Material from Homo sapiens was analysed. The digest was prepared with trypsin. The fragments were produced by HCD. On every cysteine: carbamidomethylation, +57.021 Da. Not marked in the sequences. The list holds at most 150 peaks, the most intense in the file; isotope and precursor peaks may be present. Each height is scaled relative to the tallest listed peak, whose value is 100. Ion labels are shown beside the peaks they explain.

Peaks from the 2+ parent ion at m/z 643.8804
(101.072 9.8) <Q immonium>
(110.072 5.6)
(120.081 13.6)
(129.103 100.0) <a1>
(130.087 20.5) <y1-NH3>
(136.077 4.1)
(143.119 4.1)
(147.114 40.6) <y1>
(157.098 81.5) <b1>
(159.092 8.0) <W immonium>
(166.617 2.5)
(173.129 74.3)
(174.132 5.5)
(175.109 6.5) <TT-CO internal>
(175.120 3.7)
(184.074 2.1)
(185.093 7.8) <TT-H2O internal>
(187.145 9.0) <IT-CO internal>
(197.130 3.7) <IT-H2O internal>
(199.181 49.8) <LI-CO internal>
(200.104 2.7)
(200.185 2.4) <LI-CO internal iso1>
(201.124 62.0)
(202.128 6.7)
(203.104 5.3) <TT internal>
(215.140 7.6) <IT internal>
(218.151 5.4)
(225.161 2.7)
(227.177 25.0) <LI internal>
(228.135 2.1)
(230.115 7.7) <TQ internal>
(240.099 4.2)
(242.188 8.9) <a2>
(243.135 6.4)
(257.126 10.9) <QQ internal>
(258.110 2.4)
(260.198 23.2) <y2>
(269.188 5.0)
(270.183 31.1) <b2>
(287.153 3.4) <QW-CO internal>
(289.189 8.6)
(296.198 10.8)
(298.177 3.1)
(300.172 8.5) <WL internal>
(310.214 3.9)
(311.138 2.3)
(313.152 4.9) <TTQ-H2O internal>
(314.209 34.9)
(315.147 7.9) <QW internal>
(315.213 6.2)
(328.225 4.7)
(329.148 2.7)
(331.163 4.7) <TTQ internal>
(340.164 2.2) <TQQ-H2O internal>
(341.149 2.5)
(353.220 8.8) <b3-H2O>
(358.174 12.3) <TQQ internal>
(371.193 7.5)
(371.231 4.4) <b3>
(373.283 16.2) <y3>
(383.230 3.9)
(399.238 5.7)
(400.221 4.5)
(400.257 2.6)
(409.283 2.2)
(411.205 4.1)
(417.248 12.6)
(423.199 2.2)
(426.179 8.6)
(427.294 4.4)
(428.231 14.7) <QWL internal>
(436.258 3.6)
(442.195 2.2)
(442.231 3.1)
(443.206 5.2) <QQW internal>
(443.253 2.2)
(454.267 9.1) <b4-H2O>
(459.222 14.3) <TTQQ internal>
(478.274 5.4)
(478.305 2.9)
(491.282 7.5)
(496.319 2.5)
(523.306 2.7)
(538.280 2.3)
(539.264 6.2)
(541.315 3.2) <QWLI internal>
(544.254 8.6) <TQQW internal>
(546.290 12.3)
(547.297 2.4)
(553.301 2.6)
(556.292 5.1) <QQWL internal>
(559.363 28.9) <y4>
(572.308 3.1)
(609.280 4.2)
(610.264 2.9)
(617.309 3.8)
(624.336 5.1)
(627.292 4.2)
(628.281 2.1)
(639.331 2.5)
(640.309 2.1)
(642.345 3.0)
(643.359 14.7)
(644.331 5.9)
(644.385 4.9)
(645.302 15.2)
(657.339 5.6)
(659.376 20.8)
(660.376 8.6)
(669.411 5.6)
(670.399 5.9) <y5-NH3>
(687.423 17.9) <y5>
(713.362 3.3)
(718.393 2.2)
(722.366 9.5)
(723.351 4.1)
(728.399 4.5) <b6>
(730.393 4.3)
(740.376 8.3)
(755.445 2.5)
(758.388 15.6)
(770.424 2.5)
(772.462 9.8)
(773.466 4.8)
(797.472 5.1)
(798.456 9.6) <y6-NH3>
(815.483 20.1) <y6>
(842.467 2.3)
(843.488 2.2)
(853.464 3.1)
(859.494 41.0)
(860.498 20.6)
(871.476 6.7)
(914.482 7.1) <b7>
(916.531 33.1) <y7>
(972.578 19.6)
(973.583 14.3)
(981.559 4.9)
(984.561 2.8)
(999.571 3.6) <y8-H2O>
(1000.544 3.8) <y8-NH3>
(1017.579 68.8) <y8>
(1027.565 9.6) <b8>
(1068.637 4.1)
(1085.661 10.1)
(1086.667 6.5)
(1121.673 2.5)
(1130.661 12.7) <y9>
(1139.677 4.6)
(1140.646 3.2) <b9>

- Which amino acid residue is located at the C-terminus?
  K (lysine).

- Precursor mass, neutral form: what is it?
  With 1.00728 as the proton mass, (m/z − 1.00728) × 2 = 1285.746 Da.

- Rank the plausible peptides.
  (carb)-LITTQQWLIK
Assignment confidence: confident
Other possibilities: n/a

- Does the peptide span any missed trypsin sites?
  The peptide contains none.